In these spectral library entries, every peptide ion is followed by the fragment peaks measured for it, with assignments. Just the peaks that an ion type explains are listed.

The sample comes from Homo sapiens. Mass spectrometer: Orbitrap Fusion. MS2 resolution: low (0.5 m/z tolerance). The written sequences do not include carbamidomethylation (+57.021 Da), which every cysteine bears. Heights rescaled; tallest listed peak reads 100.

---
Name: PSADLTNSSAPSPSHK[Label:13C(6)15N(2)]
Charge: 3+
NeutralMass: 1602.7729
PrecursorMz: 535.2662
MZ: [155.14, 157.05, 167.07, 185.02, 282.28, 292.16, 330.77, 371.15, 372.11, 458.22, 476.23, 477.27, 484.18, 485.23, 563.27, 567.20, 585.21, 642.27, 660.30, 661.28, 731.34, 818.42]
rel: [15, 38, 13, 50, 25, 23, 44, 51, 14, 16, 84, 22, 38, 15, 38, 34, 20, 24, 100, 25, 23, 17]
label: ["y1", "a2", "b2-H2O", "b2", "y5^2+", "y2", "y6^2+", "b4", "b4 isotope", "y4-H2O", "y4", "y4 isotope", "b5", "b5 isotope", "y5", "b6-H2O", "b6", "y6-H2O", "y6", "y6 isotope", "y7", "y8"]
How sure: high

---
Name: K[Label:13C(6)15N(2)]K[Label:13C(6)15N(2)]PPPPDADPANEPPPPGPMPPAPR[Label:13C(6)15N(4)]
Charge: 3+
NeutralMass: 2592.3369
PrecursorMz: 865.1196
MZ: [167.09, 185.15, 465.38, 513.86, 547.32, 562.29, 610.99, 678.40, 687.32, 735.78, 775.49, 784.55, 832.49, 847.46, 848.56, 929.50, 930.50, 962.55, 963.56, 1008.48, 1026.57, 1027.55, 1123.61, 1124.62, 1130.54, 1205.61, 1220.64, 1221.60, 1244.63, 1373.74, 1374.63]
rel: [9, 8, 11, 97, 13, 43, 100, 9, 12, 13, 15, 11, 13, 13, 9, 43, 20, 14, 9, 7, 63, 31, 60, 29, 8, 7, 46, 30, 7, 24, 19]
label: ["y1-H2O", "y1", "y9^2+", "y10^2+", "y5", "y11^2+", "y12^2+", "y6", "b13^2+", "b14^2+", "y7", "b15^2+", "y8", "b8", "b8 isotope", "y9", "y9 isotope", "b9", "b9 isotope", "y10-H2O", "y10", "y10 isotope", "y11", "y11 isotope", "b11", "b24^2+", "y12", "y12 isotope", "b12", "b13", "b13 isotope"]
How sure: high

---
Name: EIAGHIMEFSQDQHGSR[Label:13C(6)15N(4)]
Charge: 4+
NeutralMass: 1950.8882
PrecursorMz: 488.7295
MZ: [185.13, 215.14, 272.12, 329.19, 419.28, 462.48, 466.25, 536.42, 577.27, 594.28, 603.29, 666.45, 709.33, 837.35, 924.35, 1071.38]
rel: [42, 66, 26, 100, 23, 66, 71, 40, 44, 55, 44, 23, 65, 30, 40, 27]
label: ["y1", "a2", "y2", "y3", "y7^2+", "y8^2+", "y4", "y9^2+", "y5-NH3", "y5", "b6-H2O", "y11^2+", "y6", "y7", "y8", "y9"]
How sure: high

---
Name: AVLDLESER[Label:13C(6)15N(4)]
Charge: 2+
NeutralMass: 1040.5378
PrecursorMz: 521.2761
MZ: [143.06, 171.05, 185.11, 314.09, 322.13, 401.24, 512.39, 530.23, 643.30, 758.36, 759.37, 871.44, 872.42]
rel: [91, 100, 91, 28, 48, 34, 72, 27, 55, 55, 26, 79, 44]
label: ["a2", "b2", "y1", "y2", "y5^2+", "y3", "precursor-H2O^2+", "y4", "y5", "y6", "y6 isotope", "y7", "y7 isotope"]
How sure: high